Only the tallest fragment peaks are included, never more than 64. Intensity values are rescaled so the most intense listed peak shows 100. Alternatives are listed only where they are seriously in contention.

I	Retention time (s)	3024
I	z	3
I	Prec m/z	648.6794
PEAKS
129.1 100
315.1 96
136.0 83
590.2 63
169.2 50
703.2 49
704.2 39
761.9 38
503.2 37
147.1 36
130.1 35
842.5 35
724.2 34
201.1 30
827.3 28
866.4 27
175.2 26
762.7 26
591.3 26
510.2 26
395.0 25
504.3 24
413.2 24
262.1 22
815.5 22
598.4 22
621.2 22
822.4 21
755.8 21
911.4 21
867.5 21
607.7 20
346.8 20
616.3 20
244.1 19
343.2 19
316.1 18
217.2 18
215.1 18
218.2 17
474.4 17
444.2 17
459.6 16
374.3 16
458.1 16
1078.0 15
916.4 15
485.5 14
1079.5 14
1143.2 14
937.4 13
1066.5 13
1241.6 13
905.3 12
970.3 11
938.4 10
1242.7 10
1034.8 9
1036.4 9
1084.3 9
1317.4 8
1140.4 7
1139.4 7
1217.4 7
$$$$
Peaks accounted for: [(129.1, "y1-H2O"), (136.0, "immonium Y"), (147.1, "y1"), (201.1, "y2-NH3"), (315.1, "y3"), (346.8, "b6 2+"), (503.2, "y5"), (590.2, "y6"), (591.3, "y6 isotope"), (621.2, "b11 2+"), (703.2, "y7"), (724.2, "y14 2+"), (815.5, "b15 2+"), (866.4, "y8"), (916.4, "y17 2+"), (937.4, "y9"), (1139.4, "y11"), (1241.6, "b11"), (1242.7, "b11 isotope")]
Shortlist:
- IKQQPPLSDAYLSGMPAK - 99%
PTMs: none; Chemical formula: C87H142N22O26S; Calculated monoisotopic mass: 1943.0186 Da; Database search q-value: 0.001; Order not fixed by the main ion series: K2-Q4, S8-D9, G14-M15, P16-A17

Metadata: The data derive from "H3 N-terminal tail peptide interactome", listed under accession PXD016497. The sample is from Xenopus laevis. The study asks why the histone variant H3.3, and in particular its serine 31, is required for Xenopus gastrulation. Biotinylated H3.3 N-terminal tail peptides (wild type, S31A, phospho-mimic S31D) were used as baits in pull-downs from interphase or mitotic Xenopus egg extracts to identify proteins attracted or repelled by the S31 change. Sample conditions: material: egg extract; extract: biotinylated H3.3 N-terminal tail peptide pull-down, streptavidin beads. Enzyme used for proteolysis: trypsin. The instrument in this experiment was Orbitrap Fusion; ions were fragmented by HCD. The fragment scans are low resolution (about ±0.5 m/z).